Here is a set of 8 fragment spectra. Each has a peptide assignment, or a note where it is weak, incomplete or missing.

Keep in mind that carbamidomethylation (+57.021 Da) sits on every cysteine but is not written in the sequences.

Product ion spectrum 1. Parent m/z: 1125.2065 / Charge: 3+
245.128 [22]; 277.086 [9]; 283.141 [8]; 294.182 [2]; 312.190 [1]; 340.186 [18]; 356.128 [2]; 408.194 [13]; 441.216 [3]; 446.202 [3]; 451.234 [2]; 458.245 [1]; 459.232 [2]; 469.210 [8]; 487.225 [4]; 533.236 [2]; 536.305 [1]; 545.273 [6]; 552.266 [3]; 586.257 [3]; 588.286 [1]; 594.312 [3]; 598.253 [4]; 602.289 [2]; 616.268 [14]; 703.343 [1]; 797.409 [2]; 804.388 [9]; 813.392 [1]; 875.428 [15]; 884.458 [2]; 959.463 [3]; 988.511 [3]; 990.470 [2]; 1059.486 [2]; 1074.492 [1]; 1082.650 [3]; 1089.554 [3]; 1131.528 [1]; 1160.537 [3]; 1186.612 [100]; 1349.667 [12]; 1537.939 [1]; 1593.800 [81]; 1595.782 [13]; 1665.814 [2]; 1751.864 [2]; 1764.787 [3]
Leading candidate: unidentified

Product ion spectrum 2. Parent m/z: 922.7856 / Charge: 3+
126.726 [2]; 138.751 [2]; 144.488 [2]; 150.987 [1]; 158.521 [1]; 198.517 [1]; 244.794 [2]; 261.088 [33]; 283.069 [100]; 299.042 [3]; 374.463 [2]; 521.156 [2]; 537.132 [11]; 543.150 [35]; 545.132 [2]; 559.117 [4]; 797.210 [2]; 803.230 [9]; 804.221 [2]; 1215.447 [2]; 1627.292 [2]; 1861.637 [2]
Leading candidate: unidentified

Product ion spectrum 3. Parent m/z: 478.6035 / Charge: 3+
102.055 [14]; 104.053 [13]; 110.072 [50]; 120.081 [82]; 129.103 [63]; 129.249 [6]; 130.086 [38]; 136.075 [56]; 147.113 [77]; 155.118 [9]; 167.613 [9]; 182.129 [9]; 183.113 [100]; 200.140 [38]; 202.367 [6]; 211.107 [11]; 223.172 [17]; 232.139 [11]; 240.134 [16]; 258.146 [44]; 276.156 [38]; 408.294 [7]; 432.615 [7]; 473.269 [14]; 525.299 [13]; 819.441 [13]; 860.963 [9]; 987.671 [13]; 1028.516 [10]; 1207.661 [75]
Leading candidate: no confident match

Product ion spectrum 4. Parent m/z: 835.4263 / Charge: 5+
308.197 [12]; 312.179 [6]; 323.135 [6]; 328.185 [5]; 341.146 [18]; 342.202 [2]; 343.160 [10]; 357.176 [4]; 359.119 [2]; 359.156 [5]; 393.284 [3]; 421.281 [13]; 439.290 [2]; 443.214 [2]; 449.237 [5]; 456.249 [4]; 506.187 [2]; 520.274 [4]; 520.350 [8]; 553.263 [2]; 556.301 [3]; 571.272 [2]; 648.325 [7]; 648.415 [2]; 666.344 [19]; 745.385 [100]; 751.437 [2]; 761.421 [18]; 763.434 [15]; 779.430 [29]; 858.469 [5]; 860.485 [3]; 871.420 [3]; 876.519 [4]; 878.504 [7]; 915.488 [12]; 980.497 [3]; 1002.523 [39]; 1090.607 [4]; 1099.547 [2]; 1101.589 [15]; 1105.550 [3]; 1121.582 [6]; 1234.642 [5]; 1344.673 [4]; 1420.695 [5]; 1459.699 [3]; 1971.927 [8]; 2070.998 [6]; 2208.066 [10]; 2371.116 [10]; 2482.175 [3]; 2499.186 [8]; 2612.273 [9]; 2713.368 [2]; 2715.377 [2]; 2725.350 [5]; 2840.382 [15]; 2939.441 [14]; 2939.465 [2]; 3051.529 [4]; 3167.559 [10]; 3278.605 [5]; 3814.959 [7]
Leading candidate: EAGTPPLIVQDLVDLLQYHVTTYFDNEVSGIPQAHHR
Est. probability: 0.99
PTMs: none
Calculated monoisotopic mass: 4172.0967 Da
Matched intensity: 89%
Source protein: Multifunctional fusion protein (rpoA, A0A060HJ87)
Protein's organism: Nitrososphaera viennensis
Annotation: 308.197 [int PPL] | 312.179 [y2+] | 328.185 [int DLV] | 341.146 [b4-H2O+] | 342.202 [int DLL] | 343.160 [int VQD] | 357.176 [int QDL] | 359.119 [int DNE] | 359.156 [b4+] | 421.281 [int PPLI] | 443.214 [int DLVD] | 449.237 [y3+] | 456.249 [int IVQD] | 506.187 [int FDNE] | 520.274 [y4+] | 520.350 [int PPLIV] | 553.263 [b6+] | 571.272 [int PQAHH] | 648.325 [y5+] | 666.344 [b7+] | 745.385 [y6+] | 751.437 [a8+] | 761.421 [b8-H2O+] | 779.430 [b8+] | 858.469 [y7+] | 860.485 [b9-H2O+] | 871.420 [y22+++] | 878.504 [b9+] | 915.488 [y8+] | 980.497 [y25+++] | 1002.523 [y9+] | 1101.589 [y10+] | 1121.582 [b11+] | 1344.673 [y12+] | 1420.695 [y24++] | 1459.699 [y13+] | 1971.927 [y17+] | 2070.998 [y18+] | 2208.066 [y19+] | 2371.116 [y20+] | 2482.175 [y21-NH3+] | 2499.186 [y21+] | 2612.273 [y22+] | 2725.350 [y23+] | 2840.382 [y24+] | 2939.441 [y25+] | 3167.559 [y27+] | 3278.605 [y28-NH3+] | 3814.959 [y33+]

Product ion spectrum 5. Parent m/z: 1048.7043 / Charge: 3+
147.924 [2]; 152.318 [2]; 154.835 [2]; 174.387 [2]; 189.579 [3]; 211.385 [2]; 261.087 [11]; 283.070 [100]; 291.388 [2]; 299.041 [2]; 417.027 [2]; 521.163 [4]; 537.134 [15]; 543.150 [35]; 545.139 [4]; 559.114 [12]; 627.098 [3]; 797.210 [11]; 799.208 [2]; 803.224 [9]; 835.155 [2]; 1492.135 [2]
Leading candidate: unknown

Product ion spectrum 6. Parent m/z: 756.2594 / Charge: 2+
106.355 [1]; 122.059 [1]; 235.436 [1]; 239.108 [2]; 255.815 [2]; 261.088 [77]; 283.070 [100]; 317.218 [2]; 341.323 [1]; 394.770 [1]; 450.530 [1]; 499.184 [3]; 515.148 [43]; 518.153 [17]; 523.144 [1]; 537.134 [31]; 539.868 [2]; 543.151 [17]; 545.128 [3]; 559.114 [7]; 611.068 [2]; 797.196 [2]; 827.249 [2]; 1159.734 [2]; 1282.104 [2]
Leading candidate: unassigned

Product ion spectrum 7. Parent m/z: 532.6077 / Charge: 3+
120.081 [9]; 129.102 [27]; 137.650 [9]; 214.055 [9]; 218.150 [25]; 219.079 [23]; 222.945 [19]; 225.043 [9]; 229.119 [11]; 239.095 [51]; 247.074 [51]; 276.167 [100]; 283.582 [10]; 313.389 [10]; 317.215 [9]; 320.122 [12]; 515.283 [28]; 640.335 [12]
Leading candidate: MDIFDGIATKLDTR
Est. probability: 0.55
Annotation: 120.081 [immonium F] | 219.079 [a2+] | 229.119 [int DI] | 247.074 [b2+] | 276.167 [y2+] | 320.122 [int FDG]

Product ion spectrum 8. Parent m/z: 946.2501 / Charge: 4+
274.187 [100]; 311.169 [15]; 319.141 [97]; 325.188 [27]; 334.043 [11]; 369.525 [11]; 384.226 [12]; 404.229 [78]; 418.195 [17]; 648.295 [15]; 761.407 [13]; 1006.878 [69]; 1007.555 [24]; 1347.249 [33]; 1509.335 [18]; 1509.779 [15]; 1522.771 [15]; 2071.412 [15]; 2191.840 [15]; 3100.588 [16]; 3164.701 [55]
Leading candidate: FGNIDAFPNLLGGGLAVK[+42.0106]EEREPLVDVIKGSDDVR
Est. probability: 0.55
Annotation: 274.187 [y2+] | 319.141 [b3+] | 325.188 [int PNL] | 648.295 [y6+] | 1347.249 [y25++] | 1509.335 [y28++] | 3164.701 [y29+]

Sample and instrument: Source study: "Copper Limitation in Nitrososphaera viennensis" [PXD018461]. Sample species: Nitrososphaera viennensis EN76. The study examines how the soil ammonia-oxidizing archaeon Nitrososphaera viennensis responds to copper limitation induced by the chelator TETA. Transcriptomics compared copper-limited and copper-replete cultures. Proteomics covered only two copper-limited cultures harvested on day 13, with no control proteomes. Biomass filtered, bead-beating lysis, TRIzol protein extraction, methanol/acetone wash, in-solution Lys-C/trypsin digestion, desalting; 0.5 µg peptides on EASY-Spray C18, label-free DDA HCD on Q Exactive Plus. Proteolytic enzyme: trypsin. Instrument used: Q Exactive Plus. Note that fragments of known charge are reported as if singly charged.